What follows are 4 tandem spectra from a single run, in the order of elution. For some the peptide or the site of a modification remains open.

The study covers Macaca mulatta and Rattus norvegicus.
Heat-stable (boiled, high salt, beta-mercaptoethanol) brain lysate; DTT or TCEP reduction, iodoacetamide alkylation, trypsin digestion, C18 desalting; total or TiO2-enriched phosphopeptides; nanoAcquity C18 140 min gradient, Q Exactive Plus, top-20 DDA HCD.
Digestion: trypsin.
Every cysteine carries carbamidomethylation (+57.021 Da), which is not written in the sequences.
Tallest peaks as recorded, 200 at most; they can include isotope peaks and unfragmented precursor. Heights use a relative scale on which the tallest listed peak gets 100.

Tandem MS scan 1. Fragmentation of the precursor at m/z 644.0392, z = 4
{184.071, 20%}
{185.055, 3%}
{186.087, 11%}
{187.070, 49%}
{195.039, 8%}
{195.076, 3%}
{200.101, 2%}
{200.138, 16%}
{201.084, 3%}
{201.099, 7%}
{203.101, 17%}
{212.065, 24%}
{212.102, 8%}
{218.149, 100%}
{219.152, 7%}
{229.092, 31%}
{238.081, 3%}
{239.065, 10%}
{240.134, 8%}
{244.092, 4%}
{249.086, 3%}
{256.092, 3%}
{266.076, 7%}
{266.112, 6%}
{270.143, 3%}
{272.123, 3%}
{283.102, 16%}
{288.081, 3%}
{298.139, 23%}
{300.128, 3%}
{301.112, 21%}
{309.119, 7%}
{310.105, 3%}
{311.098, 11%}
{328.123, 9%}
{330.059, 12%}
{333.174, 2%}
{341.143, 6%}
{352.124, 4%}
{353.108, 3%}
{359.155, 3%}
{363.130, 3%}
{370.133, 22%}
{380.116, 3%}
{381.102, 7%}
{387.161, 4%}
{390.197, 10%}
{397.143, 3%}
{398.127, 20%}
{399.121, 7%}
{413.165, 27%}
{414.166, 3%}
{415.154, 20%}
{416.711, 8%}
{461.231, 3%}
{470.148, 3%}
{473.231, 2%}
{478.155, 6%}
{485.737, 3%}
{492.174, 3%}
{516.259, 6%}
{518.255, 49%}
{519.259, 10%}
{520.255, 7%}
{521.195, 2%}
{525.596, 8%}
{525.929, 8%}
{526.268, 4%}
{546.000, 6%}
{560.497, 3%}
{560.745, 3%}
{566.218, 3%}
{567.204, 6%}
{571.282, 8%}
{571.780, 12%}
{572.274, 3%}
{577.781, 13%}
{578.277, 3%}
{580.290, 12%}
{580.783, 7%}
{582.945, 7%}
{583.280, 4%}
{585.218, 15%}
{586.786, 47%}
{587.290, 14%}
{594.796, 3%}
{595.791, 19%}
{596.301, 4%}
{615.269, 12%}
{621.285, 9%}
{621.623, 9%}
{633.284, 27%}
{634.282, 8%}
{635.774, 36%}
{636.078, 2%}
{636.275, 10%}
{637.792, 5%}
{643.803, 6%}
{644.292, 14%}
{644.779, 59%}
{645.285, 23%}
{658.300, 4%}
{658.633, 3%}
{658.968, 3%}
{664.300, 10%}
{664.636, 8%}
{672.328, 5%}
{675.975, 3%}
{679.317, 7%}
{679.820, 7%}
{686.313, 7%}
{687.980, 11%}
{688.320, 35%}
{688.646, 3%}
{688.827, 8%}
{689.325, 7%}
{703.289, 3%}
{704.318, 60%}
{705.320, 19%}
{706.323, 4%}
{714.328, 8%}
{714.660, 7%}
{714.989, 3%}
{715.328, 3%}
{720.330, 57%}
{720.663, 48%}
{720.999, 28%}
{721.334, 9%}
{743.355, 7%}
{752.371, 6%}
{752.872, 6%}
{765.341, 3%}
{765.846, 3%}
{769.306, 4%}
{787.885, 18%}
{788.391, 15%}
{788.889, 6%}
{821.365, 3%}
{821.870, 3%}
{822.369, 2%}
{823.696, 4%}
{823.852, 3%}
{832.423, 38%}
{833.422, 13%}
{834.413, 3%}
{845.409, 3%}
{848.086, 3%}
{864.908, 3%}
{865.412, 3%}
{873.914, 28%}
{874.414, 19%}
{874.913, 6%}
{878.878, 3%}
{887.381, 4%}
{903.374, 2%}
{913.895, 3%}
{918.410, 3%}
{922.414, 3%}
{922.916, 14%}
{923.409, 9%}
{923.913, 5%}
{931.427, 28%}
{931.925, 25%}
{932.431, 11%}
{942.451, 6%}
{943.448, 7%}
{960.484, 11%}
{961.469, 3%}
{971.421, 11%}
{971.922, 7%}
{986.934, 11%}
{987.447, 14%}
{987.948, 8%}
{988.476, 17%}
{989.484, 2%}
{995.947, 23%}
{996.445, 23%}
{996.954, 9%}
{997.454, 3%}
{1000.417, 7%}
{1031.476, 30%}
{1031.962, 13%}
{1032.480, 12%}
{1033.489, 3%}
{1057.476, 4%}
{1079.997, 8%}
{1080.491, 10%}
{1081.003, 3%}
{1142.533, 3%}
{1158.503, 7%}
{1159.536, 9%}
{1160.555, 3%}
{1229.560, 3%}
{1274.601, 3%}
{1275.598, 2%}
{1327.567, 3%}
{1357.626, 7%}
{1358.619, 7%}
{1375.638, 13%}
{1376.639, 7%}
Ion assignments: 218.149 [y2 +AK]; 333.174 [y3 +D]; 390.197 [y4 +G]; 461.231 [y5 +A]; 518.255 [y6 +G]; 633.284 [y7 +D]; 704.318 [y8 +A]; 832.423 [y9 +K]; 416.711 [y9^2+]; 516.259 [y11^2+ +AQ]; 580.290 [y12^2+ +Q]; 1274.601 [y13 +D]; 637.792 [y13^2+]; 1375.638 [y14 +T]; 688.320 [y14^2+]; 752.371 [y15^2+ +K]; 787.885 [y16^2+ +A]; 525.596 [y16^3+]; 845.409 [y17^2+ +D]; 873.914 [y18^2+ +G]; 582.945 [y18^3+]; 931.427 [y19^2+ +D]; 621.285 [y19^3+]; 995.947 [y20^2+ +E]; 664.300 [y20^3+]; 1031.476 [y21^2+ +A]; 687.980 [y21^3+]; 1079.997 [y22^2+ +P]; 720.330 [y22^3+]; 1229.560 [y25^2+ +ANN]; 187.070 [b2 +DA]; 301.112 [b3 +N]; 415.154 [b4 +N]; 200.138 [y2-H2O]; 615.269 [y7-H2O]; 686.313 [y8-H2O]; 942.451 [y10-H2O]; 943.448 [y10-NH3]; 1142.533 [y12-NH3]; 571.282 [y12-H2O^2+]; 571.780 [y12-NH3^2+]; 1357.626 [y14-H2O]; 1358.619 [y14-NH3]; 679.317 [y14-H2O^2+]; 864.908 [y18-H2O^2+]; 922.414 [y19-H2O^2+]; 922.916 [y19-NH3^2+]; 986.934 [y20-H2O^2+]; 283.102 [b3-H2O]; 397.143 [b4-H2O]; 398.127 [b4-NH3]; 566.218 [b6-NH3]; 387.161 [a4]; 186.087 [internal AN]; 200.101 [internal QA]; 201.099 [internal NN-CO]; 212.102 [internal NP]; 229.092 [internal NN]; 244.092 [internal DQ]; 288.081 [internal DGD]; 298.139 [internal PAE]; 300.128 [internal ANN]; 413.165 [internal PAED]; 473.231 [internal KTDQ]; 219.152 [y2 isotope]; 414.166 [internal PAED isotope]; 519.259 [y6 isotope]; 525.929 [y16^3+ isotope]; 583.280 [y18^3+ isotope]; 621.623 [y19^3+ isotope]; 634.282 [y7 isotope]; 664.636 [y20^3+ isotope]; 679.820 [y14-H2O^2+ isotope]; 688.827 [y14^2+ isotope]; 689.325 [y14^2+ 2nd isotope]; 705.320 [y8 isotope]; 706.323 [y8 2nd isotope]; 720.663 [y22^3+ isotope]; 720.999 [y22^3+ 2nd isotope]; 721.334 [y22^3+ 3rd isotope]; 752.872 [y15^2+ isotope]; 788.391 [y16^2+ isotope]; 788.889 [y16^2+ 2nd isotope]; 833.422 [y9 isotope]; 865.412 [y18-H2O^2+ isotope]; 874.414 [y18^2+ isotope]; 874.913 [y18^2+ 2nd isotope]; 931.925 [y19^2+ isotope]; 932.431 [y19^2+ 2nd isotope]; 996.445 [y20^2+ isotope]; 996.954 [y20^2+ 2nd isotope]; 997.454 [y20^2+ 3rd isotope]; 1080.491 [y22^2+ isotope]; 1275.598 [y13 isotope]; 1376.639 [y14 isotope]
Rank 1: DANNPAEDGDAKTDQAQKADGAGDAK
Chance of being right: 99%
Could also be: none
Modified residues: none
Monoisotopic mass: 2572.1273 Da
Bonds covered: 23 of 25
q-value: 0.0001
Protein's organism: Rattus norvegicus
Observed mass: 2572.128 Da

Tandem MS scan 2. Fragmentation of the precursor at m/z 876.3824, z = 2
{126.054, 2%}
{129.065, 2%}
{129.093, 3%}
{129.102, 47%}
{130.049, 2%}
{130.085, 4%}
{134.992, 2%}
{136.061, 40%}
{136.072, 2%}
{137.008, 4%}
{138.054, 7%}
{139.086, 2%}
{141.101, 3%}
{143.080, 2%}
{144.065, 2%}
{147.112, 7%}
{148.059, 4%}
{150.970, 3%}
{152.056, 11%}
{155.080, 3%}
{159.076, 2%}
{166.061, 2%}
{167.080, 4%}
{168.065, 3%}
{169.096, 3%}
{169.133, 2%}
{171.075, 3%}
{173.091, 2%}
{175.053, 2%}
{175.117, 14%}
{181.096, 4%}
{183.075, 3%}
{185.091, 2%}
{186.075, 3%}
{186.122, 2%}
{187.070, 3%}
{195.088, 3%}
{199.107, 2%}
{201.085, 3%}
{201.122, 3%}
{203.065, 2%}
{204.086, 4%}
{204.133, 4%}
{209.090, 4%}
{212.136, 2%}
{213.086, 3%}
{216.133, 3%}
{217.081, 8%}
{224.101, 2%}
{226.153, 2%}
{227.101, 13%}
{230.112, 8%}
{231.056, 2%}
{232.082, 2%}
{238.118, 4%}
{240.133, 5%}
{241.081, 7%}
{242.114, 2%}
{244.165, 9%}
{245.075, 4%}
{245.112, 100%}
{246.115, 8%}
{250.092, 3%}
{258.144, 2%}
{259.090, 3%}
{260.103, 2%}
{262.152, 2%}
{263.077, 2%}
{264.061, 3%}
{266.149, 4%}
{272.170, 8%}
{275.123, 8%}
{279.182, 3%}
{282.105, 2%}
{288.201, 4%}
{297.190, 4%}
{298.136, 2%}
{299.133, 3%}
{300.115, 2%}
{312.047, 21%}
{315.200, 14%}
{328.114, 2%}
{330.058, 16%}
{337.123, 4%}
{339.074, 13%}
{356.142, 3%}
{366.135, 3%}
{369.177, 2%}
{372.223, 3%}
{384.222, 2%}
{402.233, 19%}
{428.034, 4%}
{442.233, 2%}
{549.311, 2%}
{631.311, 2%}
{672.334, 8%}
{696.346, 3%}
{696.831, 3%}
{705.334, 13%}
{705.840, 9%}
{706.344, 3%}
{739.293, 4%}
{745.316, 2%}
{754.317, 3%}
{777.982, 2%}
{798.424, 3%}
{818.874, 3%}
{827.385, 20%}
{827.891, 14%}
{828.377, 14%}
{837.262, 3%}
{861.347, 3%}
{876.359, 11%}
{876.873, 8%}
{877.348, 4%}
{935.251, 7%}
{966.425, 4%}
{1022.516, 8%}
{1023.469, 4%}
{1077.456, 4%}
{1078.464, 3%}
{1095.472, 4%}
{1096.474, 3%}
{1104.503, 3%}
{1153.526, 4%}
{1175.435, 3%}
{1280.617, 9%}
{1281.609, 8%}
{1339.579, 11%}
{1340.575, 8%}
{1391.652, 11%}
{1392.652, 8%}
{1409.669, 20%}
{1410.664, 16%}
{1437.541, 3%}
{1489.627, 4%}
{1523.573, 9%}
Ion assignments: 148.059 [y1 +E]; 245.112 [y2 +P]; 1437.541 [y11]; 216.133 [b2 +KS]; 315.200 [b3 +V]; 549.311 [b5 +PH]; 754.317 [b12^2+]; 130.049 [y1-H2O]; 227.101 [y2-H2O]; 356.142 [y3-H2O]; 1339.579 [y11-H3PO4]; 199.107 [b2-NH3]; 297.190 [b3-H2O]; 1280.617 [b11-H3PO4]; 1409.669 [b12-H3PO4]; 1489.627 [b12-H2O]; 705.334 [b12-H3PO4^2+]; 745.316 [b12-H2O^2+]; 827.385 [precursor-H3PO4^2+]; 246.115 [y2 isotope]; 705.840 [b12-H3PO4^2+ isotope]; 706.344 [b12-H3PO4^2+ 2nd isotope]; 827.891 [precursor-H3PO4^2+ isotope]; 1281.609 [b11-H3PO4 isotope]; 1340.575 [y11-H3PO4 isotope]; 1410.664 [b12-H3PO4 isotope]
Rank 1: KSVPHFS[Phospho]EEEKEPE
Chance of being right: 90%
Could also be: none
Modified residues: phosphorylation on S7
Monoisotopic mass: 1750.7451 Da
Bonds covered: 5 of 13
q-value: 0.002
Protein's organism: Rattus norvegicus
Observed mass: 1750.750 Da

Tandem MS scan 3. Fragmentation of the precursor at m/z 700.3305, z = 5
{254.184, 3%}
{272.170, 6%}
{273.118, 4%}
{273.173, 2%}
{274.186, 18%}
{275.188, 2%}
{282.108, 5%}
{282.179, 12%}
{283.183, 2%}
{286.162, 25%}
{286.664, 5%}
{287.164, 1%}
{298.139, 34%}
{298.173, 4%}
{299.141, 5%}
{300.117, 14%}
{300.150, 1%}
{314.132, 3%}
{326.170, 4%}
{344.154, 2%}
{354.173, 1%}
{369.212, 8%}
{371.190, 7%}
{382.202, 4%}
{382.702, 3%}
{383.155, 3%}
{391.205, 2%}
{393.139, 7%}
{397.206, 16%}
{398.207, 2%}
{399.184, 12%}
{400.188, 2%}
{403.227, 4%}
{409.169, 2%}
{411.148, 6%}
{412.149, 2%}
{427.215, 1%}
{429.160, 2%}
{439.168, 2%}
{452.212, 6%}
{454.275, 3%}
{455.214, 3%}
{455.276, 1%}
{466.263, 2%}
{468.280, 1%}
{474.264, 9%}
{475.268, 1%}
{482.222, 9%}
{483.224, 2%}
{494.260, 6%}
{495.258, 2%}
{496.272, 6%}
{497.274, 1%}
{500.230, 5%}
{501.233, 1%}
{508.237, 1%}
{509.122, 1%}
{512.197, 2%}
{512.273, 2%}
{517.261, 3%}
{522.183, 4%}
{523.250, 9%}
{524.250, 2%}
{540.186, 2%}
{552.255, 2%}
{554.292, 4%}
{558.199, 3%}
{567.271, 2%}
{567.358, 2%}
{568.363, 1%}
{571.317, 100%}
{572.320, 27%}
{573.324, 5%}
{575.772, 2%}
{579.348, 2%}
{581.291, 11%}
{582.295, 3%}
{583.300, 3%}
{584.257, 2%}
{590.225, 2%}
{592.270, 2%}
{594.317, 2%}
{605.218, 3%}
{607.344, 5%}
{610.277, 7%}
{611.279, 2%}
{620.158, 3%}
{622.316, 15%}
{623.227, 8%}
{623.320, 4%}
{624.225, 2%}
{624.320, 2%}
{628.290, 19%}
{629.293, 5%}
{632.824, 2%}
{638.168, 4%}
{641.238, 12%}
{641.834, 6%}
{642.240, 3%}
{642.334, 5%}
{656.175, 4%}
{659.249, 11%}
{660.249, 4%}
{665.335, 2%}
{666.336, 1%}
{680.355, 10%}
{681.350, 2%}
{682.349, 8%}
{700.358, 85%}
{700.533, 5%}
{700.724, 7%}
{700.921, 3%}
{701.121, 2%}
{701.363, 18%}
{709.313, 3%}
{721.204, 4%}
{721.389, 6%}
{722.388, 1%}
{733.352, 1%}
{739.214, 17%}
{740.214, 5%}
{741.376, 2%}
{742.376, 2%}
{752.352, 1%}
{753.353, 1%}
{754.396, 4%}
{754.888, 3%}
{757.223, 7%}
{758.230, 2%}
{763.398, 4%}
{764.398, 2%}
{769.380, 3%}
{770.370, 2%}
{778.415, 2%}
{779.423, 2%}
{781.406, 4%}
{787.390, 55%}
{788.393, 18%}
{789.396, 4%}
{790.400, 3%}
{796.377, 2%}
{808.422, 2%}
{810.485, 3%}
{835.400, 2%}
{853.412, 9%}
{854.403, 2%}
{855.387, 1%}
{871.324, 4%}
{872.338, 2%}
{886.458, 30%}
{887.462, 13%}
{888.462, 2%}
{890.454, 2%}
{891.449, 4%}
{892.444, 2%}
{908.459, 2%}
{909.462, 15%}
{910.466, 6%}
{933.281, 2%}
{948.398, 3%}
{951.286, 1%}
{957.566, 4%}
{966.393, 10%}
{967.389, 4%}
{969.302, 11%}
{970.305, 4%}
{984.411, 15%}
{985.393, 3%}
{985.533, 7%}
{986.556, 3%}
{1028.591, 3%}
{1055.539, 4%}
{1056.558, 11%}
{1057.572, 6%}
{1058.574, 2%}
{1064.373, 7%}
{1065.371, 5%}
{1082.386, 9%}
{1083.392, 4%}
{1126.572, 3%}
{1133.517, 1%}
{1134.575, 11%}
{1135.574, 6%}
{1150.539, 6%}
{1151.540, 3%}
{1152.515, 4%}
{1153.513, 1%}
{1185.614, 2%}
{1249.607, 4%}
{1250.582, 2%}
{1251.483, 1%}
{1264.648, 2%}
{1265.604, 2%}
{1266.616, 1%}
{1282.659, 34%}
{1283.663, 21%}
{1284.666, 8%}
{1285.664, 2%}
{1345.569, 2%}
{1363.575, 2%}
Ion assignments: 274.186 [y2 +VR]; 403.227 [y3 +E]; 474.264 [y4 +A]; 571.317 [y5 +P]; 286.162 [y5^2+]; 787.390 [y7 +SE]; 886.458 [y8 +V]; 985.533 [y9 +V]; 1056.558 [y10 +A]; 1185.614 [y11 +E]; 1282.659 [y12 +P]; 641.834 [y12^2+]; 656.175 [b5]; 757.223 [b6 +T]; 969.302 [b8 +PD]; 1082.386 [b9 +I]; 554.292 [y5-NH3]; 682.349 [y6-H2O]; 769.380 [y7-H2O]; 770.370 [y7-NH3]; 1264.648 [y12-H2O]; 632.824 [y12-H2O^2+]; 909.462 [y17-H2O^2+]; 429.160 [b4-H3PO4]; 509.122 [b4-H2O]; 558.199 [b5-H3PO4]; 638.168 [b5-H2O]; 659.249 [b6-H3PO4]; 739.214 [b6-H2O]; 871.324 [b8-H3PO4]; 951.286 [b8-H2O]; 984.411 [b9-H3PO4]; 1064.373 [b9-H2O]; 282.108 [internal PSD-H2O]; 282.179 [internal IPA]; 298.139 [internal PEA]; 298.173 [internal IPS]; 300.117 [internal PSD]; 314.132 [internal TPD]; 326.170 [internal PDI]; 354.173 [internal QPQ]; 369.212 [internal AIPS]; 397.206 [internal DIPA]; 399.184 [internal PSDV]; 427.215 [internal TPDI]; 452.212 [internal PQPE]; 466.263 [internal PAIPS]; 494.260 [internal PDIPA]; 496.272 [internal PEAVV]; 500.230 [internal PSDVT]; 523.250 [internal PQPEA]; 581.291 [internal PAIPSD]; 607.344 [internal PDIPAI]; 622.316 [internal PQPEAV]; 628.290 [internal PSDVTQ]; 275.188 [y2 isotope]; 283.183 [internal IPA isotope]; 286.664 [y5^2+ isotope]; 287.164 [y5^2+ 2nd isotope]; 299.141 [internal PEA isotope]; 398.207 [internal DIPA isotope]; 400.188 [internal PSDV isotope]; 475.268 [y4 isotope]; 497.274 [internal PEAVV isotope]; 501.233 [internal PSDVT isotope]; 524.250 [internal PQPEA isotope]; 572.320 [y5 isotope]; 573.324 [y5 2nd isotope]; 582.295 [internal PAIPSD isotope]; 583.300 [internal PAIPSD 2nd isotope]; 623.320 [internal PQPEAV isotope]; 624.320 [internal PQPEAV 2nd isotope]; 629.293 [internal PSDVTQ isotope]; 642.334 [y12^2+ isotope]; 660.249 [b6-H3PO4 isotope]; 740.214 [b6-H2O isotope]; 758.230 [b6 isotope]; 788.393 [y7 isotope]; 789.396 [y7 2nd isotope]; 790.400 [y7 3rd isotope]; 887.462 [y8 isotope]; 888.462 [y8 2nd isotope]; 970.305 [b8 isotope]; 1065.371 [b9-H2O isotope]; 1083.392 [b9 isotope]; 1283.663 [y12 isotope]; 1284.666 [y12 2nd isotope]; 1285.664 [y12 3rd isotope]
Rank 1: EES[Phospho]TETPDIPAIPSDVTQPQPEAVVSEPAEVR
Chance of being right: 80%
Could also be: EEST[Phospho]ETPDIPAIPSDVTQPQPEAVVSEPAEVR (15%)
The fragments leave the site open.
Protein's organism: Rattus norvegicus
Observed mass: 3496.616 Da

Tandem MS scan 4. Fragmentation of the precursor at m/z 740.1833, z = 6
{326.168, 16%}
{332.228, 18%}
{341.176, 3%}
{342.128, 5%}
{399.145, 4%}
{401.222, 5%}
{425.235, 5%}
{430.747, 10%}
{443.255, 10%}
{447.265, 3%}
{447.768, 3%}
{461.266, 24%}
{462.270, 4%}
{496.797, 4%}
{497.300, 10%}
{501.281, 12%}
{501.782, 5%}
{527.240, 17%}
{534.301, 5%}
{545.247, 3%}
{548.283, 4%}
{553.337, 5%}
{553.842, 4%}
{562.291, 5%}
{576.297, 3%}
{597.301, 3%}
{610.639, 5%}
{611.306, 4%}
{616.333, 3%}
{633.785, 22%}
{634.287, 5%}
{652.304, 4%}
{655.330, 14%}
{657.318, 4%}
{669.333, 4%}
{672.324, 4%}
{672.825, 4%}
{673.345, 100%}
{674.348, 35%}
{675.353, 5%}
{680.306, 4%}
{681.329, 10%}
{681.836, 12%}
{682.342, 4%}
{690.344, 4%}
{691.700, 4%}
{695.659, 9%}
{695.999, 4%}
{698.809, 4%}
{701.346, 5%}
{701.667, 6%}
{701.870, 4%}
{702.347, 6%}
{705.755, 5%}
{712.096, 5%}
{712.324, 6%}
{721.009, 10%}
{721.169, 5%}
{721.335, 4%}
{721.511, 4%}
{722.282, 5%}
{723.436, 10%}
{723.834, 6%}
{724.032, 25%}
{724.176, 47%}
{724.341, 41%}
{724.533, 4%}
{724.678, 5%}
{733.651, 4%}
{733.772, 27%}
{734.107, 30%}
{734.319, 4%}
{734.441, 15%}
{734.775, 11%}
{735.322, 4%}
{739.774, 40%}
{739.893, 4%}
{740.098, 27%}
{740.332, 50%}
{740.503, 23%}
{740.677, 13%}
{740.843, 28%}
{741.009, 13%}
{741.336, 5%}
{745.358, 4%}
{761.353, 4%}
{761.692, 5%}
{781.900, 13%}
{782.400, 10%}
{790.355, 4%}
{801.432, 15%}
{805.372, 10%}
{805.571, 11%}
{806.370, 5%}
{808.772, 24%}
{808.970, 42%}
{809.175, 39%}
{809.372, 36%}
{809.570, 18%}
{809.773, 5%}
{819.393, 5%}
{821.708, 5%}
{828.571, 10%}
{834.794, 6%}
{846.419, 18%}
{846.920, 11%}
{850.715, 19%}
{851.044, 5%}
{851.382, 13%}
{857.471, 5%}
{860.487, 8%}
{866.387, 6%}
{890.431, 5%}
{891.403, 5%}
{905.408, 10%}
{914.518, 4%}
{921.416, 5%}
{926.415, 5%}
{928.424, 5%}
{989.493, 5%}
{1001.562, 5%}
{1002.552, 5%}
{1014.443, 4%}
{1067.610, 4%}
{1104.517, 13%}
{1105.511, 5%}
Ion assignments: 332.228 [y3 +GKK]; 461.266 [y4 +E]; 576.297 [y5 +D]; 673.345 [y6 +P]; 801.432 [y7 +K]; 401.222 [y7^2+]; 914.518 [y8 +L]; 1001.562 [y9 +S]; 501.281 [y9^2+]; 681.836 [y12^2+ +TME]; 781.900 [y14^2+ +SL]; 846.419 [y15^2+ +E]; 672.324 [y18^3+ +GEH]; 701.346 [y19^3+ +S]; 926.415 [y24^3+]; 723.436 [b7]; 860.487 [b8 +H]; 430.747 [b8^2+]; 701.870 [b13^2+]; 443.255 [y4-H2O]; 655.330 [y6-H2O]; 723.834 [precursor-H3PO4^6+]; 326.168 [internal PDL]; 341.176 [internal KPD]; 342.128 [internal PDE]; 399.145 [internal PDEG]; 425.235 [internal PDLV]; 527.240 [internal PDEGK]; 562.291 [internal PDLVH]; 462.270 [y4 isotope]; 501.782 [y9^2+ isotope]; 674.348 [y6 isotope]; 675.353 [y6 2nd isotope]; 682.342 [y12^2+ isotope]; 782.400 [y14^2+ isotope]; 846.920 [y15^2+ isotope]
Rank 1: VAKPDLVHQEAVDKEES[Phospho]YESSGEHESLTMESLKPDEGKK
Chance of being right: 30%
Could also be: VAKPDLVHQEAVDKEESYES[Phospho]SGEHESLTMESLKPDEGKK (25%); VAKPDLVHQEAVDKEESYESS[Phospho]GEHESLTMESLKPDEGKK (20%); VAKPDLVHQEAVDKEESY[Phospho]ESSGEHESLTMESLKPDEGKK (5%)
The fragments leave the site open.
Protein's organism: Rattus norvegicus
Observed mass: 4435.056 Da